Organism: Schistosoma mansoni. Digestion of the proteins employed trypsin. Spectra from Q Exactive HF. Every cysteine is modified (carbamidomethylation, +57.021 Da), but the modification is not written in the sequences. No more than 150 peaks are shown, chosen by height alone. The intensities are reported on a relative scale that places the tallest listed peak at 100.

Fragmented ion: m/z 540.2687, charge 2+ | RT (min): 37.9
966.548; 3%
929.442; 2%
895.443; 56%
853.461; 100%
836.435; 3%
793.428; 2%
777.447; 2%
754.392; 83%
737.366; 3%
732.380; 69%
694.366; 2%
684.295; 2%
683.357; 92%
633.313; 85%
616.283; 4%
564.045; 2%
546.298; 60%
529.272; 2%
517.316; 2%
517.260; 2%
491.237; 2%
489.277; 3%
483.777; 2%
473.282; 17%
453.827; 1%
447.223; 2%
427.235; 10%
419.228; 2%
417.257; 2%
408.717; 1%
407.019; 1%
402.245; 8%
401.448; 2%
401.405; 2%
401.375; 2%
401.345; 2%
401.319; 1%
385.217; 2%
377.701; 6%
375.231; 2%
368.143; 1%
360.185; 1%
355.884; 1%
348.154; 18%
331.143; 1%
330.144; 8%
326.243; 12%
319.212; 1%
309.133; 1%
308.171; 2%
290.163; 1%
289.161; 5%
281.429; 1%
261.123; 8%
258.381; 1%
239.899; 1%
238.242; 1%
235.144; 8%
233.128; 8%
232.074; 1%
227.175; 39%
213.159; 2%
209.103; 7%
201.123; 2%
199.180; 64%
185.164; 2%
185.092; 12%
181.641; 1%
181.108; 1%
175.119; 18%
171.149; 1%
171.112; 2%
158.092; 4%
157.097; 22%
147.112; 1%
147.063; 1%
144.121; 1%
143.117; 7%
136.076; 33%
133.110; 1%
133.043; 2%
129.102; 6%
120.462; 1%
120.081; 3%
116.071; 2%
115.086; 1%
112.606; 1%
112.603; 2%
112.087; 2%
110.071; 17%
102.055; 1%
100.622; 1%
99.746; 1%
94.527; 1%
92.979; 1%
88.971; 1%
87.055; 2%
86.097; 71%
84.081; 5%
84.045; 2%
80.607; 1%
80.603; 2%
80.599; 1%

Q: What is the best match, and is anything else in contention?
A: SPYVCALGGR
Probability correct: 99%
Could also be: n/a

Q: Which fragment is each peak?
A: imm L/I = 86.10, imm R-NH3 = 112.09, imm C(cam) = 133.04, imm Y = 136.08, internal LG-CO = 143.12, internal LG-CO M+1 = 144.12, a2 = 157.10, y1-NH3 = 158.09, internal LG = 171.11, y1 = 175.12, b2 = 185.09, internal CA = 232.07, internal PY-CO = 233.13, internal PY = 261.12, y3 = 289.16, y3 M+1 = 290.16, b3-H2O = 330.14, internal VCA = 331.14, b3 = 348.15, y4-NH3 = 385.22, y4 = 402.25, a4 = 419.23, b4 = 447.22, y5 = 473.28, y6-NH3 = 616.28, y6 = 633.31, y7 = 732.38, y8 = 895.44